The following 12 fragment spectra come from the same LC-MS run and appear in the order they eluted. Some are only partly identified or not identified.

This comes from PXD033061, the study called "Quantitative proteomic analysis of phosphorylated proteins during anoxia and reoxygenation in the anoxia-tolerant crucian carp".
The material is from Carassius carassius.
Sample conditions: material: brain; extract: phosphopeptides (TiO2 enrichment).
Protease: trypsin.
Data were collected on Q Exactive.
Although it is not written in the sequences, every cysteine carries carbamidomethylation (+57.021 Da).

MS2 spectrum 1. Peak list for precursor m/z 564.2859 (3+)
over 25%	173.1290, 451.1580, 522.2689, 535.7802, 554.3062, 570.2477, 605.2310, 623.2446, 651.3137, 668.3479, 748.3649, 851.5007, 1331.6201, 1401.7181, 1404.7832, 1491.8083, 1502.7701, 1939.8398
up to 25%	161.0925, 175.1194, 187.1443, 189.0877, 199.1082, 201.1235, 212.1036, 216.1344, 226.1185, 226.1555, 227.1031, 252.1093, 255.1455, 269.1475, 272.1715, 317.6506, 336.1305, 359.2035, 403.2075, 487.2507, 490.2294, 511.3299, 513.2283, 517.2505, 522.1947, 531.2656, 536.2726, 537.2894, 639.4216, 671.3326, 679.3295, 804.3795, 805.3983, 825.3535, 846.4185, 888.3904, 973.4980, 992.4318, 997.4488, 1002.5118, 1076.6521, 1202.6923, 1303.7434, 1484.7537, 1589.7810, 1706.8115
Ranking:
  TSTTGS(ph)PKPDKPPVAK (prob. 0.70)
  TSTT(ph)GSPKPDKPPVAK (prob. 0.15)
  TST(ph)TGSPKPDKPPVAK (prob. 0.10)
Labelled peaks, assuming the first: a2 = 161.0925, b2 = 189.0877, y2-NH3 = 201.1235, y5 = 511.3299, y6 = 639.4216, y8 = 851.5007, y10 = 1076.6521, y12-H3PO4 = 1202.6923, y13-H3PO4 = 1303.7434, y13 = 1401.7181, y14-H3PO4 = 1404.7832, y14-H2O = 1484.7537, y14 = 1502.7701

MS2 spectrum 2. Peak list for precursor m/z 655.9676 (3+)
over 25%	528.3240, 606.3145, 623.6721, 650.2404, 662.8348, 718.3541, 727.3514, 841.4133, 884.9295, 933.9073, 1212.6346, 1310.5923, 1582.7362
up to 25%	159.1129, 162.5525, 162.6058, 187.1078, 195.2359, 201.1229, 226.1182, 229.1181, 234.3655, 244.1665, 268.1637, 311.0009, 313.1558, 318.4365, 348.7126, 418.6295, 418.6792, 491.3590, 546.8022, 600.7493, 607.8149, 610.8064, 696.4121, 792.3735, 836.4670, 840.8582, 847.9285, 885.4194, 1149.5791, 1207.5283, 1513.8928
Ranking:
  VSVEESQGSEAS(ph)PAGARPK (prob. 0.95)
Labelled peaks: a2 = 159.1129, b2 = 187.1078, VE-CO internal = 201.1229, PAG internal = 226.1182, VE internal = 229.1181, y2 = 244.1665, b3-H2O = 268.1637, y7^2 = 348.7126, y5 = 528.3240, y14-H3PO4^2 = 662.8348, y7 = 696.4121, y15-H3PO4^2 = 727.3514, y9-H3PO4 = 836.4670, y16^2 = 840.8582, y17-H3PO4^2 = 841.4133, y18-H3PO4^2 = 884.9295, y18^2 = 933.9073, y12 = 1207.5283, y16-H3PO4 = 1582.7362

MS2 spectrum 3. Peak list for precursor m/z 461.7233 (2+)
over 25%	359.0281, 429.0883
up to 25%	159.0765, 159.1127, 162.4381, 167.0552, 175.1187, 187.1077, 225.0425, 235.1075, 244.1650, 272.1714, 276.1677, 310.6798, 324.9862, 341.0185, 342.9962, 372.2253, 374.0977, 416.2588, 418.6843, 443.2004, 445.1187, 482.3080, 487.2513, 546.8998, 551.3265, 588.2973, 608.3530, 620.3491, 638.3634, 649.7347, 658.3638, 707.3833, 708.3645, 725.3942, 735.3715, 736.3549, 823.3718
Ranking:
  VSSS(ph)PLPR (prob. 0.95)
Labelled peaks: a2 = 159.1127, y1 = 175.1187, b2 = 187.1077, y2 = 272.1714, y5-H3PO4^2 = 276.1677, y4 = 482.3080, y5-H3PO4 = 551.3265, y6-H3PO4 = 638.3634, y7-H3PO4 = 725.3942, y7 = 823.3718

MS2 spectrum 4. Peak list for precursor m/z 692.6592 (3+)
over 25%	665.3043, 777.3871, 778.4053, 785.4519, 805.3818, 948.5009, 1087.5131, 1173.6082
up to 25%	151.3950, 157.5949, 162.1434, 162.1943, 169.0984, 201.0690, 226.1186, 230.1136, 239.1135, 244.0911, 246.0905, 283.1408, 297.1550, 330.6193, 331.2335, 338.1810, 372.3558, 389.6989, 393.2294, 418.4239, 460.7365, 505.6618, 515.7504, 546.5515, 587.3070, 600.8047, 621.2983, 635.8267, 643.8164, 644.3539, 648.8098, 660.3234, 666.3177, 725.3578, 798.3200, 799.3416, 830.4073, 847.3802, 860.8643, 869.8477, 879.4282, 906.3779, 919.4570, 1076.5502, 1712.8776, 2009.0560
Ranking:
  THVTEAS(ph)PPQGIITSSQDK (prob. 0.70)
  THVT(ph)EASPPQGIITSSQDK (prob. 0.25)
Labelled peaks, assuming the first: y4-H2O^2 = 230.1136, b2 = 239.1135, PQG internal = 283.1408, b3 = 338.1810, y7^2 = 389.6989, b10-H3PO4^2 = 515.7504, y11^2 = 587.3070, b12-H3PO4^2 = 600.8047, b6-H2O = 621.2983, y12^2 = 635.8267, y6 = 665.3043, y7 = 778.4053, b8-H3PO4 = 805.3818, y9 = 948.5009, y10 = 1076.5502, b11-H3PO4 = 1087.5131, y11 = 1173.6082

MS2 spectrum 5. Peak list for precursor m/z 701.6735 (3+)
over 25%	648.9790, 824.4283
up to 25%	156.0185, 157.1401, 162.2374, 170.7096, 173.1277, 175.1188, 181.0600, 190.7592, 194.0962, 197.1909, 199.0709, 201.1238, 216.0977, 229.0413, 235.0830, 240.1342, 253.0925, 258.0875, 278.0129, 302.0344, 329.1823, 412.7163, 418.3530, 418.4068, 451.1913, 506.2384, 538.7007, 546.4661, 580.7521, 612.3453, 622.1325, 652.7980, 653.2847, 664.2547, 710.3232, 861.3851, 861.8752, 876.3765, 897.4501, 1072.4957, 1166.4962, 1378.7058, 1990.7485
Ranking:
  DHGPVFGPCAQIPDHTVQK (prob. 0.90)
Labelled peaks: TV-CO internal = 173.1277, TV internal = 201.1238, b2-H2O = 235.0830, b2 = 253.0925, TVQ internal = 329.1823, y7^2 = 412.7163, PDHT internal = 451.1913, b5 = 506.2384, y5 = 612.3453, b7 = 710.3232, y7 = 824.4283, y16^2 = 897.4501, b11 = 1166.4962

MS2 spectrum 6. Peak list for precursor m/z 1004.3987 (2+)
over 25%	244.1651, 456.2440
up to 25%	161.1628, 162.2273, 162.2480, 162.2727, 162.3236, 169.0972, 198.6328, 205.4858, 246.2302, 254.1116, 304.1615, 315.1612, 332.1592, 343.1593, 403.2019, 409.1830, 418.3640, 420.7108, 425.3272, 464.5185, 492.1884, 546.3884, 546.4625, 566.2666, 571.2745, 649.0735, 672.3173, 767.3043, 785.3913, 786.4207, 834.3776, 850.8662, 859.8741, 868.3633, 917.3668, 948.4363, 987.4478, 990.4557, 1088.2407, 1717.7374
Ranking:
  SSPAYCTS(ph)SSDITDPDPK (prob. 0.45)
  SSPAYCTSS(ph)SDITDPDPK (prob. 0.30)
  SSPAYCT(ph)SSSDITDPDPK (prob. 0.10)
  SSPAYCTSSS(ph)DITDPDPK (prob. 0.05)
Labelled peaks, assuming the first: PA internal = 169.0972, y2 = 244.1651, b3-H2O = 254.1116, PAY internal = 332.1592, b4 = 343.1593, y4 = 456.2440, PAYC internal = 492.1884, y5 = 571.2745, y6 = 672.3173, b7 = 767.3043, y7 = 785.3913, y16-H3PO4^2 = 868.3633, y16^2 = 917.3668, y9 = 987.4478

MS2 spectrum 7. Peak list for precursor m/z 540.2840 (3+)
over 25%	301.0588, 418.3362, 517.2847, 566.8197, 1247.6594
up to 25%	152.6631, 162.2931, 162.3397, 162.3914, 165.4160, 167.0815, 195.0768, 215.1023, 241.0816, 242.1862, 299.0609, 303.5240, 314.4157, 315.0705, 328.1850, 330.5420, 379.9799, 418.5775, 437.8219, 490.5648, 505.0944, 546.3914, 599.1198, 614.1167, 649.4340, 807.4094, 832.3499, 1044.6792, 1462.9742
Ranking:
  EELDVLIQEQM(ox)KK (prob. 0.90)
Labelled peaks: b2-H2O = 241.0816, LDV internal = 328.1850, y8^2 = 517.2847, y9^2 = 566.8197, y6 = 807.4094, y10 = 1247.6594

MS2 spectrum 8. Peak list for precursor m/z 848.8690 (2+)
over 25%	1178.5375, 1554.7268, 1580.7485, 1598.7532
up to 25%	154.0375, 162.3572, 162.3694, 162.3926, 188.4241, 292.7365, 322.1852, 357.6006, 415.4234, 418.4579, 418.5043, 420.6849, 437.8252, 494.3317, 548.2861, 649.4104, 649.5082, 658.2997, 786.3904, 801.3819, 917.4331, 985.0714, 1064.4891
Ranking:
  TS(ph)IHNFMTHPEFR (prob. 0.55)
  T(ph)SIHNFMTHPEFR (prob. 0.40)
Labelled peaks, assuming the first: y2 = 322.1852, y4 = 548.2861, y10^2 = 658.2997, y6 = 786.3904, y7 = 917.4331, y8 = 1064.4891, y9 = 1178.5375

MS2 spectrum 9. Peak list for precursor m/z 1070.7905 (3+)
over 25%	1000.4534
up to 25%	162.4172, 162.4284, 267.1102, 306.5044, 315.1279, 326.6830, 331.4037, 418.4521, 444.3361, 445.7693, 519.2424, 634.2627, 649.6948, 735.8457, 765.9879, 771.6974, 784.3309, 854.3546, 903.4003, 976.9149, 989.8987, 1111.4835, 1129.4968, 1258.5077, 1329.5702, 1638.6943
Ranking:
  S(ph)LDRLEDADASTNVADQAEEPPTADEQDK (prob. 0.40)
  SLDRLEDADAS(ph)TNVADQAEEPPTADEQDK (prob. 0.30)
  SLDRLEDADAST(ph)NVADQAEEPPTADEQDK (prob. 0.20)
Labelled peaks, assuming the first: ADQ internal = 315.1279, y4 = 519.2424, y5 = 634.2627, b14^2 = 784.3309, y8 = 903.4003, b18^2 = 976.9149, y9 = 1000.4534, y10-H2O = 1111.4835, y10 = 1129.4968, y12 = 1329.5702, b15 = 1638.6943

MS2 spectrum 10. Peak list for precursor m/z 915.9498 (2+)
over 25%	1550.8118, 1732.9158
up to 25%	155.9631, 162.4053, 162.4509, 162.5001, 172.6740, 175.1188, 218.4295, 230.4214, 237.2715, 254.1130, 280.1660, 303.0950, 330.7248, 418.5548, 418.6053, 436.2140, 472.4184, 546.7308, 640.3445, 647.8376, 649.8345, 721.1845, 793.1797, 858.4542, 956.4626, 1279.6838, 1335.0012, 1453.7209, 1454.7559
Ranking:
  S(ph)LPSSPLLSHQALNMR (prob. 0.80)
  SLPSS(ph)PLLSHQALNMR (prob. 0.05)
  something else (prob. 0.15)
Labelled peaks, assuming the first: y1 = 175.1188, b3-H3PO4 = 280.1660, y11^2 = 640.3445, y8 = 956.4626, y11 = 1279.6838, y13 = 1453.7209, y14 = 1550.8118

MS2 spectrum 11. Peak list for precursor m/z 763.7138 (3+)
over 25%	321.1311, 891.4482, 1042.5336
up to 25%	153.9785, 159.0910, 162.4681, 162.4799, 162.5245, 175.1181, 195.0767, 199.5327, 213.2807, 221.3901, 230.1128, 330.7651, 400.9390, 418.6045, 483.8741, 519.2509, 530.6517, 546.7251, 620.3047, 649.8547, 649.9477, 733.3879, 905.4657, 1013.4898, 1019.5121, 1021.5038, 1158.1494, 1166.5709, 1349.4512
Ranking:
  TQQTWVHEIFQGTLTNETR (prob. 0.90)
Labelled peaks: immonium W = 159.0910, y1 = 175.1181, b2 = 230.1128, y4 = 519.2509, y5 = 620.3047, y6 = 733.3879, y8 = 891.4482, y9 = 1019.5121, y17-H2O^2 = 1021.5038, y10 = 1166.5709

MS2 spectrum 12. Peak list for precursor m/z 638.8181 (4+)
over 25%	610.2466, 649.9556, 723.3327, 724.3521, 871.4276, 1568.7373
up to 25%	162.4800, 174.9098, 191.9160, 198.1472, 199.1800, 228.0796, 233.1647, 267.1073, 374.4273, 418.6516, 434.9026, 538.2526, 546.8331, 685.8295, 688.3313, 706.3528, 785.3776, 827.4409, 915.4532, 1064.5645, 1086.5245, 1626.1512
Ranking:
  EHTLGSVFIPTHFYSIISSCEK (prob. 0.90)
Labelled peaks: b2 = 267.1073, b5 = 538.2526, y5 = 610.2466, y11^2 = 685.8295, b19^3 = 706.3528, y6 = 723.3327, b7 = 724.3521, b8 = 871.4276, b16^2 = 915.4532, y9 = 1086.5245, y13 = 1568.7373